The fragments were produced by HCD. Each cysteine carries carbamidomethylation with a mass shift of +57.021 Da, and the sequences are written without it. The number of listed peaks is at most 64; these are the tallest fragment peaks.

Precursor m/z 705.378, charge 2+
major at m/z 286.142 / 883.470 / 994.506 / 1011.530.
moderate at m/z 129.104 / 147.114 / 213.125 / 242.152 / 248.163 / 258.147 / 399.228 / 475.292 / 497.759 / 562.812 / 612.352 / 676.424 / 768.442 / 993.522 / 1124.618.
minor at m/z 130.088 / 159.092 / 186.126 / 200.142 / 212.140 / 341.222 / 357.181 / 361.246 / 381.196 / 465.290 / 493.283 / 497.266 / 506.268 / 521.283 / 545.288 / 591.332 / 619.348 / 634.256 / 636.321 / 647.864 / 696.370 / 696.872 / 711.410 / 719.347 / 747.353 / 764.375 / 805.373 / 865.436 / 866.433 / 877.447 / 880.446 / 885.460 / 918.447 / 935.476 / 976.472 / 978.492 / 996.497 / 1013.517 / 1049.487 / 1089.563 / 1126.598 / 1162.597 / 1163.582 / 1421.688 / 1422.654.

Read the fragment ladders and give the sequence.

The precursor's neutral mass is 1408.741 Da, given m/z 705.378 and charge 2+.

Series: y; read from: C-terminus; start: water plus a proton (19.018):
y1 147.114: +128.096 = K
y2 248.163: +101.049 = T
y3 361.246: +113.083 = L/I
y4 475.292: +114.046 = N
y5 612.352: +137.060 = H
y? 768.442: +156.090 = a gap (could be R, or G + V, in either order)
y? 883.470: +115.028 = D
y? 1011.530: +128.060 = Q
y? 1124.618: +113.088 = L/I
From: last y ion; to: whole peptide (MH+); difference: 285.13 = a gap (could be E + R, or V + W, in either order)

Take a proton (1.007) as the start and read the b series from the N-terminus:
b? 286.142: +285.135 = a gap (could be E + R, or V + W, in either order)
b? 399.228: +113.086 = L/I
b? 1162.597: +763.369 = unidentified residues
MH+ less water exceeds the last b ion by 229.14, corresponding to a gap (could be K + T, in either order)

So far the sequence reads {285.135}LQD{156.090}HNLTK, with masses in place of the unread parts. Any L could be I.

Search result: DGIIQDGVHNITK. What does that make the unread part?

- DGI: calculated 285.132, observed 285.135
- GV: calculated 156.090, observed 156.090
Total: 1408.731 Da calculated, 1408.741 Da from the precursor.

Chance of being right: 99%
Ion assignments:
147.114 y1
248.163 y2
361.246 y3
475.292 y4
612.352 y5
768.442 y7
883.470 y8
1011.530 y9
506.268 y9^2+
1124.618 y10
562.812 y10^2+
619.348 y11^2+
647.864 y12^2+
286.142 b3
399.228 b4
1162.597 b11
129.104 y1-H2O
130.088 y1-NH3
993.522 y9-H2O
994.506 y9-NH3
497.266 y9-H2O^2+
497.759 y9-NH3^2+
918.447 b9-NH3
258.147 a3
696.370 precursor-H2O^2+
696.872 precursor-NH3^2+
242.152 int(IQ)
357.181 int(IQD)